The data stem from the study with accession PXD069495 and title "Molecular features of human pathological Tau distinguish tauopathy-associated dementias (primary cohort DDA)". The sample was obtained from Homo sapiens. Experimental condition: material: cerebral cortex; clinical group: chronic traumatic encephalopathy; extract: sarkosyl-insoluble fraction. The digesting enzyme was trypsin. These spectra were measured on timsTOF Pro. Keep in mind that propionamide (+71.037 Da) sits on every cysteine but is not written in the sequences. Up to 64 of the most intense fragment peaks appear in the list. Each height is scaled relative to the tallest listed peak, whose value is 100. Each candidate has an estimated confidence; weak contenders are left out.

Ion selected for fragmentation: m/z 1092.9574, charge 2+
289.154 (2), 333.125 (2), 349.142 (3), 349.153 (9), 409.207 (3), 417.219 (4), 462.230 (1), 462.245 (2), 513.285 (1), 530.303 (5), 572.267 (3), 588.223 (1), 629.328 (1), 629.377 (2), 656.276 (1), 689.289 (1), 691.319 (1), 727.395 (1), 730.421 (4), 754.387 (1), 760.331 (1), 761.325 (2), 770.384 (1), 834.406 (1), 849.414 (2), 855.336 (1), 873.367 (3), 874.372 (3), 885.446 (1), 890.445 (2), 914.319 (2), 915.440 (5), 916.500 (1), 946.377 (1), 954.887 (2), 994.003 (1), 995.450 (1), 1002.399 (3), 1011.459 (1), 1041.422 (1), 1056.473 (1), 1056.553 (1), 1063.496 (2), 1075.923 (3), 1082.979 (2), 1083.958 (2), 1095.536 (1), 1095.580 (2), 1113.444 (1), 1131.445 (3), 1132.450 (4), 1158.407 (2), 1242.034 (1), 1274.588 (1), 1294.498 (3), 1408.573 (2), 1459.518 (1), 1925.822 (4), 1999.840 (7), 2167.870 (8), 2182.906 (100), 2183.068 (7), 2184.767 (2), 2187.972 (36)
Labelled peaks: y3 +FDK at 409.207 | y4 +Y at 572.267 | y7 +GDE at 873.367 | y8 +E at 1002.399 | y9 +E at 1131.445 | y10 +Y at 1294.498 | y11 +N at 1408.573 | y16 at 1999.840 | b3 +NAY at 349.153 | b4 +L at 462.230 | y7-H2O at 855.336 | y9-H2O at 1113.444 | b7-NH3 at 760.331 | b8-NH3 at 874.372 | p-H2O++ at 1083.958 | y9 isotope at 1132.450
What it could be:
1. NAYLNNSNYEEGDEYFDK (99%)
PTMs: none | Chemical formula: C95H129N23O37 | Precursor error: +3.8 ppm | Bond coverage: 10 of 17 | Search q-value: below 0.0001 | Protein match: Solute carrier family 12 member 6 (SLC12A6, Q9UHW9) | Organism: Homo sapiens | Measured neutral mass: 2183.900 Da